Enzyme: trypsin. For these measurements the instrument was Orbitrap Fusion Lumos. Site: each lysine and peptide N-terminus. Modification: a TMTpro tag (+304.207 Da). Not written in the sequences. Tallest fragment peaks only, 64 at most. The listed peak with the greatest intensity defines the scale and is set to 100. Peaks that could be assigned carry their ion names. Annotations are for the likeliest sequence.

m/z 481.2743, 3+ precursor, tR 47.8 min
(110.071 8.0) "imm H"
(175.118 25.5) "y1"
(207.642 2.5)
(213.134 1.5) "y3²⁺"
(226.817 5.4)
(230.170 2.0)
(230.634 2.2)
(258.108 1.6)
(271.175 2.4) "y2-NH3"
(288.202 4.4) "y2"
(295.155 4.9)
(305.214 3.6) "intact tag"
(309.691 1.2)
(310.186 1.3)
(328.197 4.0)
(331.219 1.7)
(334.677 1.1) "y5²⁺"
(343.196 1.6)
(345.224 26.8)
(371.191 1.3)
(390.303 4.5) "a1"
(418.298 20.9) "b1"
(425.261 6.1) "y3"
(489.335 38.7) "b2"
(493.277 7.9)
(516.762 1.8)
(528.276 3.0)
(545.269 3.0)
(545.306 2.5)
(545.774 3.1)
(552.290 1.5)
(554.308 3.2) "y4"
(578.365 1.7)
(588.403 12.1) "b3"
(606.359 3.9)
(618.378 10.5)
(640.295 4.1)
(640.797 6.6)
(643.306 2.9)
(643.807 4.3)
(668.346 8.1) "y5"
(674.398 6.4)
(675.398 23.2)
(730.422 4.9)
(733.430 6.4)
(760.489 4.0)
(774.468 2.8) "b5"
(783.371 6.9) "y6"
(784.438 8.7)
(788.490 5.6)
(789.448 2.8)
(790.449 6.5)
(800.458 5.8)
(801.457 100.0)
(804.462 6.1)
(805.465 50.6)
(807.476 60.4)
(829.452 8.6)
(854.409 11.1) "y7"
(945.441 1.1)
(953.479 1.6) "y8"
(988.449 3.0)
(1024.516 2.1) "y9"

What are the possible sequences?
  LAVADNEHLR: 99%

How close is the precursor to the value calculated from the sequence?
Error +0.1 ppm vs. calculated m/z 481.2743.

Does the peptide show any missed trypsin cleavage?
There are none.